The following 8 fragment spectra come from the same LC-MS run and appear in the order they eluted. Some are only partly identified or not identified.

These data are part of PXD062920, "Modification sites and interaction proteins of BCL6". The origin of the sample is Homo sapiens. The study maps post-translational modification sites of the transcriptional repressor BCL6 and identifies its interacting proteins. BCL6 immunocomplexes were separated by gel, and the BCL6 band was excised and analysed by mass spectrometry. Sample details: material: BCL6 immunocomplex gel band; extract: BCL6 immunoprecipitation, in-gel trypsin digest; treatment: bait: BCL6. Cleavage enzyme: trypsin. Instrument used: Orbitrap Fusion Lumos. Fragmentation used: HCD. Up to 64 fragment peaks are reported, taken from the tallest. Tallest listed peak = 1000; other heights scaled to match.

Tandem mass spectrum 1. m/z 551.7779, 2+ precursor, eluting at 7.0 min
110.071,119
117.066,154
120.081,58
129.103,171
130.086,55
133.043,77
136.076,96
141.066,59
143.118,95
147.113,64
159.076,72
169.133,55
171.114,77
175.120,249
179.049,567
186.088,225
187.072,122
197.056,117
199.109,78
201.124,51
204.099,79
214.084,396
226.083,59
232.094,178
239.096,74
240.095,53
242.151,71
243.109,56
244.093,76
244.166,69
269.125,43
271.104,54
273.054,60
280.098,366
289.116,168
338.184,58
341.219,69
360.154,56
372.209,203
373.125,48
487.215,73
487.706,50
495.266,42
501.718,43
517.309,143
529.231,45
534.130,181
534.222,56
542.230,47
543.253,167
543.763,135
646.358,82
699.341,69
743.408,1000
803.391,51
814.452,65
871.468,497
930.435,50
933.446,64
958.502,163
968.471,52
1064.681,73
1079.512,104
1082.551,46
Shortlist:
1. [Carbamidomethyl]-SSGAPETLQR (probable)
Modifications: carbamidomethylation on the N-terminus
Source protein: Threonine--tRNA ligase, mitochondrial (TARS2, Q9BW92)
Position in protein: 266-275
Labelled peaks:
- a1, 117.07
- y1, 175.12
- a2, 204.10
- b2-H2O, 214.08
- b2, 232.09
- int. LQ, 242.15
- b3-H2O, 271.10
- b3, 289.12
- b4, 360.15
- y6++, 372.21
- y4, 517.31
- y5, 646.36
- y6, 743.41
- y7, 814.45
- y8, 871.47
- y9, 958.50

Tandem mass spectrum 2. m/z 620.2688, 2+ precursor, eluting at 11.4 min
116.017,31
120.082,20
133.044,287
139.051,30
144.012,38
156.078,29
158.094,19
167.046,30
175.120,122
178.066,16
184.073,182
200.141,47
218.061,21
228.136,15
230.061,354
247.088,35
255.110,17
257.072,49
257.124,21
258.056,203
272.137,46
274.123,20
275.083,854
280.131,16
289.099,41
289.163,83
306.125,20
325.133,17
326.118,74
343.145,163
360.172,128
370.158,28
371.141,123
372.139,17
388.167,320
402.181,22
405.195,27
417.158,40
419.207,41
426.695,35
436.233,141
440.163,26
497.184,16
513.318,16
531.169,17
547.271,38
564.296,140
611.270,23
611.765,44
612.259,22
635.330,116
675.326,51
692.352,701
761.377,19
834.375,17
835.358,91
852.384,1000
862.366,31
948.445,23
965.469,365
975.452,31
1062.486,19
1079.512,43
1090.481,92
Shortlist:
1. C[Carbamidomethyl]NIC[Carbamidomethyl]GAQFNR (secure)
Modifications: carbamidomethylation on C1 and carbamidomethylation on C4
Source protein: B-cell lymphoma 6 protein (BCL6, P41182)
Position in protein: 576-585
Labelled peaks:
- imm(F), 120.08
- a1, 133.04
- y1-NH3, 158.09
- y1, 175.12
- int. NI-CO, 200.14
- int. C[Carbamidomethyl]G, 218.06
- int. NI, 228.14
- a2, 247.09
- b2-H2O, 257.07
- int. GAQ, 257.12
- b2-NH3, 258.06
- y2-NH3, 272.14
- int. IC[Carbamidomethyl], 274.12
- b2, 275.08
- int. C[Carbamidomethyl]GA, 289.10
- y2, 289.16
- a3, 360.17
- b3-H2O, 370.16
- b3-NH3, 371.14
- b3, 388.17
- int. IC[Carbamidomethyl]GA, 402.18
- int. C[Carbamidomethyl]GAQ, 417.16
- y3-NH3, 419.21
- y7++, 426.70
- y3, 436.23
- b4-NH3, 531.17
- y4-NH3, 547.27
- y4, 564.30
- parent-H2O++, 611.27
- parent-NH3++, 611.77
- y5, 635.33
- y6-NH3, 675.33
- y6, 692.35
- y7-NH3, 835.36
- y7, 852.38
- y8-NH3, 948.45
- y8, 965.47
- y9-NH3, 1062.49
- y9, 1079.51

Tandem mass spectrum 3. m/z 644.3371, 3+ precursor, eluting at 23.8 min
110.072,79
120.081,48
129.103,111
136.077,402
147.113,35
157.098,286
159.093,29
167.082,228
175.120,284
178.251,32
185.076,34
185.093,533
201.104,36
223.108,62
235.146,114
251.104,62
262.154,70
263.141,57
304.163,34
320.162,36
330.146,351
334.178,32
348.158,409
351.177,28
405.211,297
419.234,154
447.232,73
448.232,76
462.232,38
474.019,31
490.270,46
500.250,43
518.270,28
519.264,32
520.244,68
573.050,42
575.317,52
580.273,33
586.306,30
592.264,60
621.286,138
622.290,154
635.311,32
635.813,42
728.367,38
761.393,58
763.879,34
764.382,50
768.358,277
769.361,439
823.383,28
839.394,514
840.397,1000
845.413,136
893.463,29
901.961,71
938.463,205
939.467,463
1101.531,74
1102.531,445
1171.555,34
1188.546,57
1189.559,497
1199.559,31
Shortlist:
1. KLYAHEVVAHWIAESR and a sodium ion in place of a proton (+21.982 Da), position not fixed by the fragments (favoured)
Labelled peaks:
- imm(H), 110.07
- imm(Y), 136.08
- imm(W), 159.09
- y1, 175.12
- y4-NH3++, 223.11
- y2, 262.15
- y4, 462.23
- y5, 575.32
- y12++, 728.37
- y6, 761.39
- y13++, 763.88
- b6, 764.38
- y14++, 845.41
- y15++, 901.96

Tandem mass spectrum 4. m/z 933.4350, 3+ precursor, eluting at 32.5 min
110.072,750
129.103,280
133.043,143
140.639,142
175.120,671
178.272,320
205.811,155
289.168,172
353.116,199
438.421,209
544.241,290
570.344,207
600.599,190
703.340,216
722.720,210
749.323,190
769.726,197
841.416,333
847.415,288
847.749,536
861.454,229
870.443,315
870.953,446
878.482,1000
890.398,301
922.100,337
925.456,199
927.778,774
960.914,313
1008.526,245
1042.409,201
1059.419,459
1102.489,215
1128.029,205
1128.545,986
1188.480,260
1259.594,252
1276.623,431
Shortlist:
1. EEERPSSEDEIALHFEPPNAPLNR + a sodium ion in place of a proton (+21.982 Da) (site open) (uncertain)
Labelled peaks:
- imm(H), 110.07
- y1, 175.12
- b4, 544.24
- y5, 570.34
- y8-NH3, 861.45
- y15++, 870.44
- y8, 878.48
- parent-NH3+++, 927.78
- b16++, 960.91
- b9-NH3, 1042.41
- b9, 1059.42
- y20++, 1128.03
- b10, 1188.48

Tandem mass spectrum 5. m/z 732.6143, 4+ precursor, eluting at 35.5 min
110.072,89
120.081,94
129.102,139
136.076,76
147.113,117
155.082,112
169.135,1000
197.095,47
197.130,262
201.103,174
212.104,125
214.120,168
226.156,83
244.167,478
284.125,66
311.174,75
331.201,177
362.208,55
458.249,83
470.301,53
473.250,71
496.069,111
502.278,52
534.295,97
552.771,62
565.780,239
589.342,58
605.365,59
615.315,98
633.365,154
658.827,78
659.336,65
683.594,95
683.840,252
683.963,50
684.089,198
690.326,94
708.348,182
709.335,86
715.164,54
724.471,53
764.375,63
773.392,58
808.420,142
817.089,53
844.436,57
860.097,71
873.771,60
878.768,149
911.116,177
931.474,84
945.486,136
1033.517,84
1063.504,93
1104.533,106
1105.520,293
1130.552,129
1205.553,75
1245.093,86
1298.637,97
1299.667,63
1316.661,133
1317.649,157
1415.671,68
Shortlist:
1. PVPGEYSRPTLEVSPNVC[Carbamidomethyl]HSNIYSPK (probable)
Modifications: carbamidomethylation on C18
Source protein: B-cell lymphoma 6 protein (BCL6, P41182)
Position in protein: 237-262
Labelled peaks:
- imm(H), 110.07
- y1-H2O, 129.10
- imm(Y), 136.08
- y1, 147.11
- int. PG, 155.08
- a2, 169.14
- b2, 197.13
- int. PN, 212.10
- int. NV, 214.12
- y2-H2O, 226.16
- y2, 244.17
- int. PGE, 284.13
- int. PNV, 311.17
- y3, 331.20
- y8++, 473.25
- y5-H2O, 589.34
- y16+++, 615.32
- y24++++, 683.59
- y24++++ 13C, 683.84
- y24++++ 13C2, 684.09
- int. PGEYSR, 690.33
- y12++, 708.35
- y7, 808.42
- y23+++, 878.77
- y24+++, 911.12
- y8, 945.49
- y9, 1105.52
- y23++, 1317.65
- y12, 1415.67

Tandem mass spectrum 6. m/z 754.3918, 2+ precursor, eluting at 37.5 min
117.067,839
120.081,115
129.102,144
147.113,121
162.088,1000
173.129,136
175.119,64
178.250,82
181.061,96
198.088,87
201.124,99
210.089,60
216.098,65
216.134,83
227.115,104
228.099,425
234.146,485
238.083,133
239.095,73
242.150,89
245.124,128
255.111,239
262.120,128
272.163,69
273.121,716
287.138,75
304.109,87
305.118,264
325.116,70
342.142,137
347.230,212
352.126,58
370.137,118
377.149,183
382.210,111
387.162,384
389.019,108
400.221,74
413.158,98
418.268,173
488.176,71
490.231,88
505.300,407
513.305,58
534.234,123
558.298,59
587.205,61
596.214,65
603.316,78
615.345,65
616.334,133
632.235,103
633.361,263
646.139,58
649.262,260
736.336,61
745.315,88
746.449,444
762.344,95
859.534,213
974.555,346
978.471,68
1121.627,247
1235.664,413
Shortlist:
1. [Carbamidomethyl]-SQNFDILQSAISK (favoured)
Labelled peaks:
- a1, 117.07
- imm(F), 120.08
- y1-H2O, 129.10
- y1, 147.11
- int. IS-CO, 173.13
- int. QS-H2O, 198.09
- int. IS, 201.12
- int. QS, 216.10
- y2-H2O, 216.13
- y2, 234.15
- int. LQ, 242.15
- a2, 245.12
- b2-H2O, 255.11
- int. NF, 262.12
- int. SAI, 272.16
- b2, 273.12
- int. QSA, 287.14
- y3, 347.23
- b3-NH3, 370.14
- int. NFD, 377.15
- b3, 387.16
- int. LQSA, 400.22
- y4, 418.27
- int. NFDI, 490.23
- y5, 505.30
- b4, 534.23
- y6-H2O, 615.35
- y6-NH3, 616.33
- b5-NH3, 632.24
- y6, 633.36
- b5, 649.26
- b6-NH3, 745.32
- y7, 746.45
- b6, 762.34
- y8, 859.53
- y9, 974.56
- y10, 1121.63
- y11, 1235.66

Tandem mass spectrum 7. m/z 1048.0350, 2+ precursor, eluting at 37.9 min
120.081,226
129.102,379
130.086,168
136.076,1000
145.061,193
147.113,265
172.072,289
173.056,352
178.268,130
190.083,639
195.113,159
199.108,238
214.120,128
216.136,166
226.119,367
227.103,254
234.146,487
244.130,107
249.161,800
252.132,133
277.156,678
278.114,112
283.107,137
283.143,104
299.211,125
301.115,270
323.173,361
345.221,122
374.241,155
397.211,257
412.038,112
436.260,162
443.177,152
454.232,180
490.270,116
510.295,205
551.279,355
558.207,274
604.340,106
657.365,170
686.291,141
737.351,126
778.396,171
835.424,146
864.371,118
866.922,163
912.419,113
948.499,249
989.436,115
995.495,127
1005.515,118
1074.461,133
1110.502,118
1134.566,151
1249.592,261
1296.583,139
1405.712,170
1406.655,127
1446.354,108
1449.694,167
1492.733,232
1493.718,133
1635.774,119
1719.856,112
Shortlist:
1. YLVGGLSGVDE[Carbamidomethyl]GLSSTENLK (uncertain)
2. YLVGGLSGVDEGLSSTE[Carbamidomethyl]NLK (outside chance)
These differ only in where the modification sits.
Labelled peaks for the first candidate:
- y1-H2O, 129.10
- y1-NH3, 130.09
- imm(Y), 136.08
- y1, 147.11
- int. VGG, 214.12
- int. SGV-H2O, 226.12
- int. SGV, 244.13
- a2, 249.16
- b2, 277.16
- y3, 374.24
- b5, 490.27
- y5, 604.34
- y7, 778.40
- y9, 948.50
- y10, 1134.57
- y11, 1249.59
- y14, 1492.73
- y17, 1719.86

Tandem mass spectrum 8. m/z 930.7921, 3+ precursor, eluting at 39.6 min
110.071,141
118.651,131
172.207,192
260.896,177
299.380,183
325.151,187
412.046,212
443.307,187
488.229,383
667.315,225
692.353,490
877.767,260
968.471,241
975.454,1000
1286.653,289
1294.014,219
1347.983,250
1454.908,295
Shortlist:
1. AGSNEDPILAPSGTPPPTIPPDETFGGR (uncertain)
Labelled peaks:
- y6-NH3++, 325.15
- y9++, 488.23
- y13++, 692.35
- b10, 968.47
- y9, 975.45
- y12, 1286.65